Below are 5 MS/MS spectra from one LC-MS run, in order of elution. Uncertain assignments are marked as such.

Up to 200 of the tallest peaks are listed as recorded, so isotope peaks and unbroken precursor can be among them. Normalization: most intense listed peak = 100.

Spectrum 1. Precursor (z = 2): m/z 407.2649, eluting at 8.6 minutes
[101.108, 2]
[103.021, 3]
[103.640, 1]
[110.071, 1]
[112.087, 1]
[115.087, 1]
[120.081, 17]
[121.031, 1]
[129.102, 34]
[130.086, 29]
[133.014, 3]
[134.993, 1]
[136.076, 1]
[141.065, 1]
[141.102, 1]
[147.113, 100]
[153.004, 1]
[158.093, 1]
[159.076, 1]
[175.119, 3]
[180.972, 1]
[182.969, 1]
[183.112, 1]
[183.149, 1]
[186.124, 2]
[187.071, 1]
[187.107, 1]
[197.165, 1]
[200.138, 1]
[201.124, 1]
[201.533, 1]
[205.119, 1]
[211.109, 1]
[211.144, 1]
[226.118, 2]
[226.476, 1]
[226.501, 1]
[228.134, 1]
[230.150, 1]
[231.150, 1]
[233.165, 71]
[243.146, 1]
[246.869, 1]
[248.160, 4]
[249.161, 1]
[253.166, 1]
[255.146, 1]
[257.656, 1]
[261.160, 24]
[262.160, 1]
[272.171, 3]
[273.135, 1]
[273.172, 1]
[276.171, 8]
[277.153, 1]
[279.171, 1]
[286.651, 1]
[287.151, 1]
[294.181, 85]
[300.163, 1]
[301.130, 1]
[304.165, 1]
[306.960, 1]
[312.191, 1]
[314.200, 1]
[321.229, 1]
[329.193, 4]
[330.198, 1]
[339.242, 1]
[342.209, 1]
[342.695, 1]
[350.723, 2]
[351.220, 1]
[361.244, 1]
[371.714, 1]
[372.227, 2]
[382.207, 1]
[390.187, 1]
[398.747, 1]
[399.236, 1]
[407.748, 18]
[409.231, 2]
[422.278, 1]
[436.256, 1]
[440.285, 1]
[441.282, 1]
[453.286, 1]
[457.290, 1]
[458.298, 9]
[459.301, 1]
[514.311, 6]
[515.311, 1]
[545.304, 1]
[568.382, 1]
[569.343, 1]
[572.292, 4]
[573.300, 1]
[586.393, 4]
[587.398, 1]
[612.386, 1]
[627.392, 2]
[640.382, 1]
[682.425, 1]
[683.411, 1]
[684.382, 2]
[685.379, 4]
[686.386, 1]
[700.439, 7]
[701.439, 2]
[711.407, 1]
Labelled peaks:
mz,ion
147.113,y1 +K
248.160,y2 +T
361.244,y3 +I
458.298,y4 +P
586.393,y5 +K
700.439,y6 +N
350.723,y6++
228.134,b2 +IN
453.286,b4 +KP
129.102,y1-H2O
130.086,y1-NH3
230.150,y2-H2O
440.285,y4-H2O
568.382,y5-H2O
682.425,y6-H2O
683.411,y6-NH3
342.209,y6-NH3++
211.109,b2-NH3
436.256,b4-NH3
200.138,a2
398.747,p-NH3++
294.181,internal-PIT-H2O
312.191,internal-PIT
339.242,internal-KPI
101.108,imm. K
459.301,y4 M+1
587.398,y5 M+1
701.439,y6 M+1
Best match: INKPITK (prob. 90%)
Cleavages seen: 6 of 6
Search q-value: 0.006
Likely interfering peptide: ADIGKPGR (2+), giving y1 175.119, b2 187.071, y3 329.193, y4 457.290, y5 514.311, y6 627.392

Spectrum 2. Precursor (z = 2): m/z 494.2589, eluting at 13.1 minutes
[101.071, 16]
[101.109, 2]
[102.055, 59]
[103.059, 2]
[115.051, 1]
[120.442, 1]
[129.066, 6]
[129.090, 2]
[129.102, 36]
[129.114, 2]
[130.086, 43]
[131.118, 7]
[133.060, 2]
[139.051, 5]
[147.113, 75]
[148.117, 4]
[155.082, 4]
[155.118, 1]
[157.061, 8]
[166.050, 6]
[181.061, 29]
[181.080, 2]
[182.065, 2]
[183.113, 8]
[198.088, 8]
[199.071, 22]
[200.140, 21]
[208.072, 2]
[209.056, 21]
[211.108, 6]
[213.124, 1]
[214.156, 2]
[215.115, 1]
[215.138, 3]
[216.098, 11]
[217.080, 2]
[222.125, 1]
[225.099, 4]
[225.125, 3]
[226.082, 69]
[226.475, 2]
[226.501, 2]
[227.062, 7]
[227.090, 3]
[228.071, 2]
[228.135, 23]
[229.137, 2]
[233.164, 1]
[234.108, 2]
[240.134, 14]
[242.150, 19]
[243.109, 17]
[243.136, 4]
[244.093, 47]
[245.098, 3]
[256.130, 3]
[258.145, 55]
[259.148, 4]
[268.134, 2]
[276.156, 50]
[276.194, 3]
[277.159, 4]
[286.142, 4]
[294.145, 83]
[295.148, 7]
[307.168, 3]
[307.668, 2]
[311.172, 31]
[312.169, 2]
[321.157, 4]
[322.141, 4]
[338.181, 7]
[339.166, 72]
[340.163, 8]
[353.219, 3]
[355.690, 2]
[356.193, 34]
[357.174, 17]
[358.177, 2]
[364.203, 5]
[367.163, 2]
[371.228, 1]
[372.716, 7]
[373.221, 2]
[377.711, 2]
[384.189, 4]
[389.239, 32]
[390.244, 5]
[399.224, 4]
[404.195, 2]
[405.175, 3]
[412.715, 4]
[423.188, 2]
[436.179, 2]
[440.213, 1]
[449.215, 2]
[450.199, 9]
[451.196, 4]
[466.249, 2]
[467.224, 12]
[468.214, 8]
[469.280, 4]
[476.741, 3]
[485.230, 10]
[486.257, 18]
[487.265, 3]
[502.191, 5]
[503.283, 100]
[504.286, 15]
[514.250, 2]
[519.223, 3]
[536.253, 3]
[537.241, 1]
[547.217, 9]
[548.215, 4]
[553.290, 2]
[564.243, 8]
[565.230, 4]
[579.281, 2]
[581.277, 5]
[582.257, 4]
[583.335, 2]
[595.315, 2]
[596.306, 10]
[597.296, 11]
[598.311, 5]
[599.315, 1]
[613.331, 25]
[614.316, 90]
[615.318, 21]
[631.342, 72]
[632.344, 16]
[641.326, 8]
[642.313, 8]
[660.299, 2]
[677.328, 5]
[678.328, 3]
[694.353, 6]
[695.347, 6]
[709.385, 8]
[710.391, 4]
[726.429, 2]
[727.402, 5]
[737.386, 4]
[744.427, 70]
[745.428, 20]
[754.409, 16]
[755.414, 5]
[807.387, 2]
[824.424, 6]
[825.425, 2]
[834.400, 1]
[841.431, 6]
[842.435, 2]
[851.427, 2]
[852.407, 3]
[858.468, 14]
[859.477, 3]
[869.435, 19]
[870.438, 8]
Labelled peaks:
mz,ion
147.113,y1 +K
276.156,y2 +E
389.239,y3 +L
503.283,y4 +N
631.342,y5 +Q
744.427,y6 +L
372.716,y6++
858.468,y7 +N
244.093,b2 +EN
357.174,b3 +L
485.230,b4 +Q
129.102,y1-H2O
130.086,y1-NH3
258.145,y2-H2O
371.228,y3-H2O
486.257,y4-NH3
613.331,y5-H2O
614.316,y5-NH3
307.168,y5-H2O++
727.402,y6-NH3
364.203,y6-NH3++
226.082,b2-H2O
339.166,b3-H2O
467.224,b4-H2O
582.257,b5-NH3
694.353,b6-H2O
102.055,a1
216.098,a2
200.140,internal-NL-CO
214.156,internal-LQ-CO
215.115,internal-QN-CO
215.138,internal-LE-CO
225.125,internal-LE-H2O
228.135,internal-NL
242.150,internal-LQ
243.109,internal-QN
243.136,internal-LE
356.193,internal-NLQ
469.280,internal-LQNL
101.071,imm. Q
101.109,imm. K
103.059,a1 M+1
148.117,y1 M+1
229.137,internal-NL M+1
245.098,b2 M+1
259.148,y2-H2O M+1
277.159,y2 M+1
307.668,y5-H2O++ M+1
358.177,b3 M+1
373.221,y6++ M+1
390.244,y3 M+1
487.265,y4-NH3 M+1
504.286,y4 M+1
615.318,y5-NH3 M+1
632.344,y5 M+1
745.428,y6 M+1
859.477,y7 M+1
Best match: ENLQNLEK (prob. 98%)
Cleavages seen: 7 of 7
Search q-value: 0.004

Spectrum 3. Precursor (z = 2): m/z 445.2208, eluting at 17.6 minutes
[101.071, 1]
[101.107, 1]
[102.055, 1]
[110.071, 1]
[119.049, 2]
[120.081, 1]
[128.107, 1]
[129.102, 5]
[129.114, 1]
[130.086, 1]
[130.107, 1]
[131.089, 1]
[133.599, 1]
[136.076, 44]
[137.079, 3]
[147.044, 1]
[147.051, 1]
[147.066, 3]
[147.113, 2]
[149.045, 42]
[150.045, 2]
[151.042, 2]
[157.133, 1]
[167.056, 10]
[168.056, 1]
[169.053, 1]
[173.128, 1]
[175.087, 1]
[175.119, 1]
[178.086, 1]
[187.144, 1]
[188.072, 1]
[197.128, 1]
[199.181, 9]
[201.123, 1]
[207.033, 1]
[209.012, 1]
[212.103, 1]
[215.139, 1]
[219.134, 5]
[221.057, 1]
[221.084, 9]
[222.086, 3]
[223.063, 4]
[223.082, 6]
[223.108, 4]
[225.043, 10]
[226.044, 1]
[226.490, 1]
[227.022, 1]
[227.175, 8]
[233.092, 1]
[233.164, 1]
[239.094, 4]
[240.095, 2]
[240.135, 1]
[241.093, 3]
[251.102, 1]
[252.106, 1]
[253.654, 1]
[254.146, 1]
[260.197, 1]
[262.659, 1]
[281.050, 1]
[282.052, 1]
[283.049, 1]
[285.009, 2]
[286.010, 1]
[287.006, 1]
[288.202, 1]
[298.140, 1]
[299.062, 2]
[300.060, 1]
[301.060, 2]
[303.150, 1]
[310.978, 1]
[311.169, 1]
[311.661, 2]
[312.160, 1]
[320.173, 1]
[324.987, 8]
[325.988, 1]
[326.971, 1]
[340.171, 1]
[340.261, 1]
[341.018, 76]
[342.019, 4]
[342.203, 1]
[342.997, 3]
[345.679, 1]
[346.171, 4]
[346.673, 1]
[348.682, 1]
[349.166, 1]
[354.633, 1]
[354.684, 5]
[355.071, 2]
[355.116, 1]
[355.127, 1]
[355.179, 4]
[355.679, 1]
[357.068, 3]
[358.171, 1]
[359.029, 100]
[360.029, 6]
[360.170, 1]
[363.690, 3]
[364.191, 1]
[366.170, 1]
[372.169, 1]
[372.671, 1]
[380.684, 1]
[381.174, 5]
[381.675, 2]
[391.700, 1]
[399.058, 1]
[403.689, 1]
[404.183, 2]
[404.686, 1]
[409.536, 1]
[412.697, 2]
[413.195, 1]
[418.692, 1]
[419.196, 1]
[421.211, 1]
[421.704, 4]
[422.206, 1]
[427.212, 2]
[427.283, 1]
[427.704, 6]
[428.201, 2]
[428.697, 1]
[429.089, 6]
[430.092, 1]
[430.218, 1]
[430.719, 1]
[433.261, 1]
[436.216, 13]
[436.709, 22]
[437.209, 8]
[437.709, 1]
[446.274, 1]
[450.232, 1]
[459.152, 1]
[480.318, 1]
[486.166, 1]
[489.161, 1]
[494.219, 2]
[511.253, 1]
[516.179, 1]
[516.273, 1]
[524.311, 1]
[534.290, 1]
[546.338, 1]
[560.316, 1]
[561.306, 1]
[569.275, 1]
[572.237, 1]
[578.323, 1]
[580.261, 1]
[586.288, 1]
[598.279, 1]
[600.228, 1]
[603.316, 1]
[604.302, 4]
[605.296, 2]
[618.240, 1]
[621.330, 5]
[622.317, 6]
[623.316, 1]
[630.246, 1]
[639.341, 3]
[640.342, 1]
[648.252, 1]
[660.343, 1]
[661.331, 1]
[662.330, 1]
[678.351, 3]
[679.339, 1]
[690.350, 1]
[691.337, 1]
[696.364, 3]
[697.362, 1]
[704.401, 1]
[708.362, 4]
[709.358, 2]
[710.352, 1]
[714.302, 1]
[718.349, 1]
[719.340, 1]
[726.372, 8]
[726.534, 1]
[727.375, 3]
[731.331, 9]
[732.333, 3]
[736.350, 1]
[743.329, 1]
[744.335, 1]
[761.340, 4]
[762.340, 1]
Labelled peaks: -
Best match: unassigned

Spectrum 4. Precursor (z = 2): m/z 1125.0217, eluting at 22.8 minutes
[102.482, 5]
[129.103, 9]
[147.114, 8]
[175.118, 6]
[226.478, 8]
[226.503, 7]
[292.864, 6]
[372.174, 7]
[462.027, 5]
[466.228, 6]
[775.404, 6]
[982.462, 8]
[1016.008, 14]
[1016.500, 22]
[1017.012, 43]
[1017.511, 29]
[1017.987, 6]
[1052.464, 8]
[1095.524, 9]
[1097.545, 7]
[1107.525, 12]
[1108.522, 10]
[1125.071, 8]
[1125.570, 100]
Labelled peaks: -
Best match: unknown

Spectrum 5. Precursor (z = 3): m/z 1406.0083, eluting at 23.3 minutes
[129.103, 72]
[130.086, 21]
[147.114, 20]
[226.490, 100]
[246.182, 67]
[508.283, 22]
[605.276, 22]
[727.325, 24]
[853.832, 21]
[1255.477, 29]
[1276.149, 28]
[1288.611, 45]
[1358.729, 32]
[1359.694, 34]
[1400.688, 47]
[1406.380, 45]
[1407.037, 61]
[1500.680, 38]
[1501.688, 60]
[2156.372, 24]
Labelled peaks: -
Best match: no peptide assigned

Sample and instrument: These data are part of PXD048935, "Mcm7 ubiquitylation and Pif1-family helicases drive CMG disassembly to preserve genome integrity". Sample origin: Saccharomyces cerevisiae. Recorded for this sample: strain: W303 background; material: cell extract immunoprecipitate; time: mid S-phase; extract: IgG immunoprecipitation, gel lane cut into 40 slices. Proteins were cut into peptides with trypsin. These spectra were measured on Orbitrap Exploris 480.